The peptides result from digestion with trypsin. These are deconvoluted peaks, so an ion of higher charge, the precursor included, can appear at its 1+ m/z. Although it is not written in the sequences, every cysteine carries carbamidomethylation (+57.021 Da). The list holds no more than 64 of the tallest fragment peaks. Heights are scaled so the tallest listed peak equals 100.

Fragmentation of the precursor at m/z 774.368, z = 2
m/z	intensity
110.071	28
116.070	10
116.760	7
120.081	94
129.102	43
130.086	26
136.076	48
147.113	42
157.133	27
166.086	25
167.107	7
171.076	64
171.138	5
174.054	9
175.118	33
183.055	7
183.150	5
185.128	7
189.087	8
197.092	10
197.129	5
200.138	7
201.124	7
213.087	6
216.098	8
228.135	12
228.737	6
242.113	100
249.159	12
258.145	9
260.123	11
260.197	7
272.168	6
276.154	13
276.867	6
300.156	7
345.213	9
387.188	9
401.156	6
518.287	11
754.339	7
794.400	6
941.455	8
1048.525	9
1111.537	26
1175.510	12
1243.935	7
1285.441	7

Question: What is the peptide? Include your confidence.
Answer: STAISM[Oxidation]FFELEEK
Posterior probability: 99%

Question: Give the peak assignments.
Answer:
  120.08 Imm-F
  129.10 y1-H2O
  130.09 y1-NH3
  147.11 y1
  157.13 internal AI-CO
  171.08 b2-H2O
  185.13 internal AI
  189.09 b2
  201.12 internal IS
  242.11 b3-H2O
  258.15 y2-H2O
  260.12 b3
  276.15 y2
  387.19 y3-H2O
  518.29 y4
  754.34 b7
  794.40 y6
  941.46 y7
  1175.51 y9